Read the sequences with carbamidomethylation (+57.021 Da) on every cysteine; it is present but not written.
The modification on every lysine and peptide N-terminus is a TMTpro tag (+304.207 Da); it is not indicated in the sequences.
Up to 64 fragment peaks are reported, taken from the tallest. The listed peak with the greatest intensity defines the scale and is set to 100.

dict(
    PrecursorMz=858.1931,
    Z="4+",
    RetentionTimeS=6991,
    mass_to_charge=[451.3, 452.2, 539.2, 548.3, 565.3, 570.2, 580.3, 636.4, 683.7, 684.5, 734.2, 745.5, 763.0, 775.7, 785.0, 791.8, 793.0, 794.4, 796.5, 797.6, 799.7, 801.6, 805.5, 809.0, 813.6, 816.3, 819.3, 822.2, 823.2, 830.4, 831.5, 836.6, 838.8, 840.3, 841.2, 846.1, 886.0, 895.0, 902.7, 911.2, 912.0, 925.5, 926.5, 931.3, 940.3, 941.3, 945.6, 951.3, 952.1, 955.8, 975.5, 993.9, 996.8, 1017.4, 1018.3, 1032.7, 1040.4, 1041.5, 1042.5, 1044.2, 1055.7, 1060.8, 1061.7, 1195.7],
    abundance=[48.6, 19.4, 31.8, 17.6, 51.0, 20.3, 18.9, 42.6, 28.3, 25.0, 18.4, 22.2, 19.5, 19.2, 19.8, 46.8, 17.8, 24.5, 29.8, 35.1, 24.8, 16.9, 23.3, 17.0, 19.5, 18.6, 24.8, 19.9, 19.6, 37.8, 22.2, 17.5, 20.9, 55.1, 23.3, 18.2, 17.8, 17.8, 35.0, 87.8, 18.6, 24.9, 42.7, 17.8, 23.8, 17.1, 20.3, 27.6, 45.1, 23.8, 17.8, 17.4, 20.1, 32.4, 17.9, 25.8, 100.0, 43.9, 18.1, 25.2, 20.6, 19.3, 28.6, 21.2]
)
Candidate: NLMDFDPQTDQPDQLFALLESAANK (0.90)
Modifications: only the fixed ones | Calculated monoisotopic mass: 3428.7419 Da | Backbone bonds with an ion: 8 of 24 | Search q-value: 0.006 | From protein: Midasin (MDN1, Q9NU22) | Location: 2609-2633 | Organism: Homo sapiens | Measured neutral mass: 3428.743 Da | Stretches of unproven order: N1-F5, P7-T9, D10-Q11, P12-E20, S21-A22
Interpreted peaks: 451.3 = y1+, 452.2 = y1+ isotope, 548.3 = y2-NH3+, 565.3 = y2+, 636.4 = y3+, 794.4 = y5+, 805.5 = y12++ or b11++, 911.2 = y14++, 925.5 = b5+, 975.5 = b14++ or y15++, 1032.7 = y16++, 1040.4 = b6+, 1041.5 = b6+ isotope, 1195.7 = y19++

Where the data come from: Derived from Homo sapiens. The digestion used trypsin. Fragmentation: CID; instrument: Orbitrap Eclipse. Fragment m/z values are accurate only to about 0.5.